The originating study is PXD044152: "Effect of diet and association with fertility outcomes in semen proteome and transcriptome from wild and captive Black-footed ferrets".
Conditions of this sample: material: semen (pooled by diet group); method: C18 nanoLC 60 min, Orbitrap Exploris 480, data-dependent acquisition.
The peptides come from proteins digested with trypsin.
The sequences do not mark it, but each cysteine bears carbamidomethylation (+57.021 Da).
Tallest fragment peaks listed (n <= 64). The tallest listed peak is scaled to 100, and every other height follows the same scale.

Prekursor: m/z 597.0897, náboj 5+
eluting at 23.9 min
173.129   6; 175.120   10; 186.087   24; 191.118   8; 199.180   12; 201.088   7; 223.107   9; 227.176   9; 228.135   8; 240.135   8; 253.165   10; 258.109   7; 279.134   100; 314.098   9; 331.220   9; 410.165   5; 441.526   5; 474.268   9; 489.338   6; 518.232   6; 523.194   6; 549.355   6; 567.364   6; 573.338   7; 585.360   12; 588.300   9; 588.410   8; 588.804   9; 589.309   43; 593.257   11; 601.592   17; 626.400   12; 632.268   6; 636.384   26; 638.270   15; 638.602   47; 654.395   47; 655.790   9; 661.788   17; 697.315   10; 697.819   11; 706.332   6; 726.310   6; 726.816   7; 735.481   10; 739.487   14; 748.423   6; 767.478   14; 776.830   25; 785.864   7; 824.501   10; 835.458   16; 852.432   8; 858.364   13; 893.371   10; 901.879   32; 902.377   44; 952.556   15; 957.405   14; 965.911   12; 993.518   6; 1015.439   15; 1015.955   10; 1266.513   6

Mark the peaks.
y1 175.120
b2-NH3 253.165
y2 331.220
y10 3+ 441.526
b5-H2O 549.355
b5 567.364
y9 2+ 593.257
y14 3+ 601.592
a6 626.400
b6-H2O 636.384
b6 654.395
y10 2+ 661.788
y11 2+ 726.310
y11 2+ iso1 726.816
a7 739.487
b7 767.478
y12 2+ 776.830
b8 824.501
y13 2+ 858.364
y14-NH3 2+ 893.371
y14 2+ 901.879
y14 2+ iso1 902.377
b9 952.556
y15-NH3 2+ 957.405
y15 2+ 965.911
y16 2+ 1015.439

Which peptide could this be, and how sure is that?
IRPISSIGQVQSYTEHYCNNSTDRR (99%)

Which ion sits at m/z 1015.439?
The peak at m/z 1015.439 is the ion y16 2+, which here means the last 16 residues (VQSYTEHYCNNSTDRR), charge 2+.

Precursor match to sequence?
Computed m/z 597.0915, giving -3.0 ppm error.

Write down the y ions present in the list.
y1, y2, y9, y10, y11, y12, y13, y14, y15 and y16.